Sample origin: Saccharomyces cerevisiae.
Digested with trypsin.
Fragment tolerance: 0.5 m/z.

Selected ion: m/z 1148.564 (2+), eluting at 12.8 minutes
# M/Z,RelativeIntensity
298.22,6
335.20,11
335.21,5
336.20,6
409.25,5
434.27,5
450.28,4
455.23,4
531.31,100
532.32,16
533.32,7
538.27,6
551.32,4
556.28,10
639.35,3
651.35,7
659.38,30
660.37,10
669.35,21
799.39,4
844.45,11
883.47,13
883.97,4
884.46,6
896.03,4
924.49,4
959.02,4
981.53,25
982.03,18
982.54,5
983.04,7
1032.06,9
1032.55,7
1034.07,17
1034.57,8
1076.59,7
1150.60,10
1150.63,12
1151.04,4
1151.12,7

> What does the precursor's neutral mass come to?
2295.113 Da, the result of (m/z minus 1.00728) times 2.

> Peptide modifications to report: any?
None.

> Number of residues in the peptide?
Residue count: 20.

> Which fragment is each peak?
335.20,y3
434.27,y4
531.31,y5
659.38,y6
844.45,y8
1034.07,y18²⁺
455.23,b4
556.28,b5
669.35,b6
883.47,b15²⁺
981.53,b17²⁺
1032.06,b18²⁺
538.27,b5-H2O
651.35,b6-H2O
532.32,y5 iso1
660.37,y6 iso1

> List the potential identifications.
NDPQTIEQLRQEGQQPVTSQ [0.99]

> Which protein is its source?
GTP-binding protein RHO1 (RHO1, P06780), residues 128 to 147.

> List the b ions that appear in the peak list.
b4, b5, b6, b15, b17 and b18.

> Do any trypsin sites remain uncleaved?
1 skipped, after R10.